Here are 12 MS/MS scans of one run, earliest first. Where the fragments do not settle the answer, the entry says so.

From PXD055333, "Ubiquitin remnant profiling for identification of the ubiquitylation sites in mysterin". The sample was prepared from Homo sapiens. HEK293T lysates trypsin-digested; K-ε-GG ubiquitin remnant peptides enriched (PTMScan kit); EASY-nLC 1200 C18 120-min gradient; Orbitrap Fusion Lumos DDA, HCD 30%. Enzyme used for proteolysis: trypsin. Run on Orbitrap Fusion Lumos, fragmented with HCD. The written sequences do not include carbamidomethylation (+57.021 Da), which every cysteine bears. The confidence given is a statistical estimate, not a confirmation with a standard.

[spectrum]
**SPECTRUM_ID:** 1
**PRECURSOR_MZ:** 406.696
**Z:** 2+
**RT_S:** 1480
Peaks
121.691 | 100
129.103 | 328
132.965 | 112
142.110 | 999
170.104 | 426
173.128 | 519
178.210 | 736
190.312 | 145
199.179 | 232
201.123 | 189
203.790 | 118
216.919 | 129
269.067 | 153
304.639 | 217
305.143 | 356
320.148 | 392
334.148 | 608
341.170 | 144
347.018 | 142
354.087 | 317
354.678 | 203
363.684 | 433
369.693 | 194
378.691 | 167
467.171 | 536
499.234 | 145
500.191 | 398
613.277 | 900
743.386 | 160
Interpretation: no reliable match

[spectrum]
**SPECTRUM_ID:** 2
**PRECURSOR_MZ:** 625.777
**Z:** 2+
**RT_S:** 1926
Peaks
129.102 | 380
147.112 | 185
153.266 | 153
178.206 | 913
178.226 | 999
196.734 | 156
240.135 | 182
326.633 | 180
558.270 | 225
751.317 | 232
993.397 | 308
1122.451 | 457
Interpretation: KENQWCEEK
Est. probability: 95%
Assigned peaks:
1122.451,y8
129.102,y1-H2O
993.397,y7
751.317,y5
147.112,y1
240.135,b2-H2O

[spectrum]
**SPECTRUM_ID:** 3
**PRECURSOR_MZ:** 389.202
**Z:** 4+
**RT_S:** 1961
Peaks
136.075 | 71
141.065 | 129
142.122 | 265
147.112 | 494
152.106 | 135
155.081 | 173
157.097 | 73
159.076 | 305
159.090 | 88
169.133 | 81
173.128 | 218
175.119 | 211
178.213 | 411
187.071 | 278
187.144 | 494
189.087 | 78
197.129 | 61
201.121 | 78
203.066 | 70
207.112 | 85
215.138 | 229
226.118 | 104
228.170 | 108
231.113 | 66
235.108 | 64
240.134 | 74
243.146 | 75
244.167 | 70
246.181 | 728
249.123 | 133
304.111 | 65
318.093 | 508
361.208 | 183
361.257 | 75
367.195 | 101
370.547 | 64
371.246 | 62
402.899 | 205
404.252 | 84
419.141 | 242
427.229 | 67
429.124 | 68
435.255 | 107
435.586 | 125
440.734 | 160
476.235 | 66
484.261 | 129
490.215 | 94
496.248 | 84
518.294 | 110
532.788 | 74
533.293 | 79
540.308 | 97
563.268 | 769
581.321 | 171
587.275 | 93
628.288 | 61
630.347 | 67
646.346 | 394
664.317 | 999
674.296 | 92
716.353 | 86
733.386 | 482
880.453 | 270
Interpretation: no reliable match

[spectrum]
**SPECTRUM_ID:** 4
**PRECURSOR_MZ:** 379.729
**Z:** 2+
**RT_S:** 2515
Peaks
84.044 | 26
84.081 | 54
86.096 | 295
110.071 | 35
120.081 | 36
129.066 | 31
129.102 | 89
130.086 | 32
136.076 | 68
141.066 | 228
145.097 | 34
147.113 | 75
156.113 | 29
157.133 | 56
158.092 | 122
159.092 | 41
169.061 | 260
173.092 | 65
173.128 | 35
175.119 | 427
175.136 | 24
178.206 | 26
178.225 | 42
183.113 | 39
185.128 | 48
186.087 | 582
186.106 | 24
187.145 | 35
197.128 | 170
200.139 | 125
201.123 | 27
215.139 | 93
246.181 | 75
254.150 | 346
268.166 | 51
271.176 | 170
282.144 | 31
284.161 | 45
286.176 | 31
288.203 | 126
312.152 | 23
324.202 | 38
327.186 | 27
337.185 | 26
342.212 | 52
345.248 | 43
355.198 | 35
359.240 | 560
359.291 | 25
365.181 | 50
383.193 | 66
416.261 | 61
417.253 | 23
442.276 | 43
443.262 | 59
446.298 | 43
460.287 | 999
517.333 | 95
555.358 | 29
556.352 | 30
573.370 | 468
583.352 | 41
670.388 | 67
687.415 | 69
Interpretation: ANITAIR
Est. probability: 98%
Assigned peaks:
460.287,y4
186.087,b2
359.240,y3
573.370,y5
175.119,y1
86.096,imm. L/I
169.061,b2-NH3
197.128,internal IT-H2O
271.176,a3
288.203,y2
158.092,a2
215.139,internal IT
687.415,y6
670.388,y6-NH3
383.193,b4-NH3
173.092,internal TA
443.262,y4-NH3
157.133,internal AI-CO
342.212,y3-NH3
268.166,internal ITA-H2O
185.128,internal AI
442.276,y4-H2O
187.145,internal IT-CO
145.097,internal TA-CO
282.144,b3-NH3
286.176,internal ITA
555.358,y5-H2O

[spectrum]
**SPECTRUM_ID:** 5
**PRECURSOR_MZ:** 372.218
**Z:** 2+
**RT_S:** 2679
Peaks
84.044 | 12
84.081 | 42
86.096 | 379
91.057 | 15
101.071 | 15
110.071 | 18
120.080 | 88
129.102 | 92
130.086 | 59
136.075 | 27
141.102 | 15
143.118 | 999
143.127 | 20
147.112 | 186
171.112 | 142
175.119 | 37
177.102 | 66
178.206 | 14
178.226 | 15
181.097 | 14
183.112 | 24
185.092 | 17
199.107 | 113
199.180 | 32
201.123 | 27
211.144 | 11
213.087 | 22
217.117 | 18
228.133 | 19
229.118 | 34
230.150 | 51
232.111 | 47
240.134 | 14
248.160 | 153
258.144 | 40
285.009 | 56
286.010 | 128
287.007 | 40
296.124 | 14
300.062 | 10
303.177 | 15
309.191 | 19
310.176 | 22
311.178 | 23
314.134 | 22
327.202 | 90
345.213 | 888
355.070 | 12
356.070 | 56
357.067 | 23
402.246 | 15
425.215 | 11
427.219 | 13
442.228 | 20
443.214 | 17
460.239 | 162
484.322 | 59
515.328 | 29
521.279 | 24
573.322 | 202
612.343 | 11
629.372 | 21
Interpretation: GIIDPTK
Est. probability: 90%
Assigned peaks:
143.118,a2
345.213,y3
86.096,imm. L/I
573.322,y5
147.112,y1
460.239,y4
248.160,y2
171.112,b2
199.107,internal PT
129.102,y1-H2O
327.202,y3-H2O
130.086,y1-NH3
230.150,y2-H2O
84.081,imm. K-NH3
229.118,internal ID
201.123,internal ID-CO
314.134,internal DPT
213.087,internal DP
442.228,y4-H2O
443.214,y4-NH3
185.092,internal DP-CO
296.124,internal DPT-H2O
181.097,internal PT-H2O
427.219,internal IDPT

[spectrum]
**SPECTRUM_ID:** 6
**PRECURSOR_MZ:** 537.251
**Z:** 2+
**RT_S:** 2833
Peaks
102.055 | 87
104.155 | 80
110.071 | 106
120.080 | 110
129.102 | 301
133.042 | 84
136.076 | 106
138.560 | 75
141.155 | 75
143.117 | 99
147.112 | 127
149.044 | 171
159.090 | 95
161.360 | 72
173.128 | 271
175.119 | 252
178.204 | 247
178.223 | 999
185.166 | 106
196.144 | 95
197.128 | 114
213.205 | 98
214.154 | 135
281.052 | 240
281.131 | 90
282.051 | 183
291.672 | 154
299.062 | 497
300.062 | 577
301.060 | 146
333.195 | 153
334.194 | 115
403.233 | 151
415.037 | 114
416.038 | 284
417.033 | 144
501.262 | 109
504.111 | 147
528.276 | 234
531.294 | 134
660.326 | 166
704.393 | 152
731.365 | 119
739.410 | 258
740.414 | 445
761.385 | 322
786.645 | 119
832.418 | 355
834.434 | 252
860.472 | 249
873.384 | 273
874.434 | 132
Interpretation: no confident match

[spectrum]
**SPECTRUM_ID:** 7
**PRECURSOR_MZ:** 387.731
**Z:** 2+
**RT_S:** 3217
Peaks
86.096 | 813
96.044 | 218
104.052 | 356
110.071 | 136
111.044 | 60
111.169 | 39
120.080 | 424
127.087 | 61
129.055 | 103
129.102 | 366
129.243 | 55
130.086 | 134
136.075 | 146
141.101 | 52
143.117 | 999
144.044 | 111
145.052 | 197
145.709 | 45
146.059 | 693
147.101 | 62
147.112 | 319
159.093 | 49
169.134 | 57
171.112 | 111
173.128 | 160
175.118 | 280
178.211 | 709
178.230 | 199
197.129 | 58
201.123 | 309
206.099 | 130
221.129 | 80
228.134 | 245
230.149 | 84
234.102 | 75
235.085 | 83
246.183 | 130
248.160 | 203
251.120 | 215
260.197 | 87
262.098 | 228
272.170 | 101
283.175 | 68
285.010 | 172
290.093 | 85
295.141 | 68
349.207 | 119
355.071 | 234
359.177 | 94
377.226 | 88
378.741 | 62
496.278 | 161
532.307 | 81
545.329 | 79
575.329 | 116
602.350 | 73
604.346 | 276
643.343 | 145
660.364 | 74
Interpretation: GLGGIMVK
Est. probability: 60%
Assigned peaks:
143.117,a2
86.096,imm. L/I
129.102,y1-H2O
104.052,imm. M
147.112,y1
604.346,y6
228.134,b3
130.086,y1-NH3
246.183,y2
171.112,b2
359.177,internal GGIM
377.226,y3

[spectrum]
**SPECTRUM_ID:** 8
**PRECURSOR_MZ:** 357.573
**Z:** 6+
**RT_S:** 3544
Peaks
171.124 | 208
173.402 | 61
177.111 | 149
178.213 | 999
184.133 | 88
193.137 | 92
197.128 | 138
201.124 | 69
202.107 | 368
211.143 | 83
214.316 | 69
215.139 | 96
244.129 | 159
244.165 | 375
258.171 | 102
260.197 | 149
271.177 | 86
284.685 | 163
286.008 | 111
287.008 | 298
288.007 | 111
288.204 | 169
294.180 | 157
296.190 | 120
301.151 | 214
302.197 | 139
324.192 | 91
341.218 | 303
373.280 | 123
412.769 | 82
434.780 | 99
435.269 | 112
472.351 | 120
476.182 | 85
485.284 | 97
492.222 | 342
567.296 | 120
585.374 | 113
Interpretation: unassigned

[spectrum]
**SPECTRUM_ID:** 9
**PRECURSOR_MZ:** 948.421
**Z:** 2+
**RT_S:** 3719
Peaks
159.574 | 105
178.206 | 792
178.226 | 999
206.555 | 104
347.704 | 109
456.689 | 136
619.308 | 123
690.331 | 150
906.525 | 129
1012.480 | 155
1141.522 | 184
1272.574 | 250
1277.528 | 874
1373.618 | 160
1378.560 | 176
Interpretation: ELFQTPCTDNPTTDEK
Est. probability: 60%
Assigned peaks:
1277.528,y11
1378.560,y12
690.331,y6
619.308,b5

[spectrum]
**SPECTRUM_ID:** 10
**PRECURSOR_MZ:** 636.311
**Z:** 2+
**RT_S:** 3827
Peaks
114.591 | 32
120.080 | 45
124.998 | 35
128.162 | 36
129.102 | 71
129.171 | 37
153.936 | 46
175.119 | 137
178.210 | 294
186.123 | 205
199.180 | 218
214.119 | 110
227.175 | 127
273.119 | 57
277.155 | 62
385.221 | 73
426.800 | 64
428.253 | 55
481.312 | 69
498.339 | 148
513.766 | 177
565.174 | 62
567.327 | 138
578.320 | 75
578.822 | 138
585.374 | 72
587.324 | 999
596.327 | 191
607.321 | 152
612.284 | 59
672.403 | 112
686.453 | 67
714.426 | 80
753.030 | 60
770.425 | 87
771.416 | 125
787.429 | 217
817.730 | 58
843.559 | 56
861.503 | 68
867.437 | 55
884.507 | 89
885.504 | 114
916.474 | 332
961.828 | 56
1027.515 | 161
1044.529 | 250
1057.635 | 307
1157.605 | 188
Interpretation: no peptide assigned
A peptide near this m/z would explain some peaks: LLQEDSSPLLR/2 at m/z 635.85, with y1 175.119, b2 227.175, y4 498.339, y5 585.374, y6 672.403, y7 787.429, y8 916.474, y9 1044.529

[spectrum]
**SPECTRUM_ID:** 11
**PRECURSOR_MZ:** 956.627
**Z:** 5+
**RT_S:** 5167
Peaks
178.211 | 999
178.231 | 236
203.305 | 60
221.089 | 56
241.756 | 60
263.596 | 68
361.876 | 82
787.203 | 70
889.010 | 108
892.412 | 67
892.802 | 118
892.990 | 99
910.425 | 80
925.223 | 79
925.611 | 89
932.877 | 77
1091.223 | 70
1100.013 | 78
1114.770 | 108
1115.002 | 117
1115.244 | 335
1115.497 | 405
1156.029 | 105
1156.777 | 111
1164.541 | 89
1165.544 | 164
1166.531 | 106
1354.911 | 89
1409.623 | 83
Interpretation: no confident match

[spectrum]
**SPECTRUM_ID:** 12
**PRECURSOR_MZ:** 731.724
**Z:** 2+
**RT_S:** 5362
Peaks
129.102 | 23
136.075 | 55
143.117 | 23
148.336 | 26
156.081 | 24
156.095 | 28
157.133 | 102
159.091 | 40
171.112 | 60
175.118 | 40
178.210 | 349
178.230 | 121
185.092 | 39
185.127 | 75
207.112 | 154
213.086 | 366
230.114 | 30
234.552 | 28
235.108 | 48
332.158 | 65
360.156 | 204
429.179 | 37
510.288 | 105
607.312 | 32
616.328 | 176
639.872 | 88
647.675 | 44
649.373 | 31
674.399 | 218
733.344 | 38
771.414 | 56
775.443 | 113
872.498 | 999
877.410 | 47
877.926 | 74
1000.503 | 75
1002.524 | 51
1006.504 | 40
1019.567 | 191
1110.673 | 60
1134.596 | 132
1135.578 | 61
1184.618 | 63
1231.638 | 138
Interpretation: no peptide assigned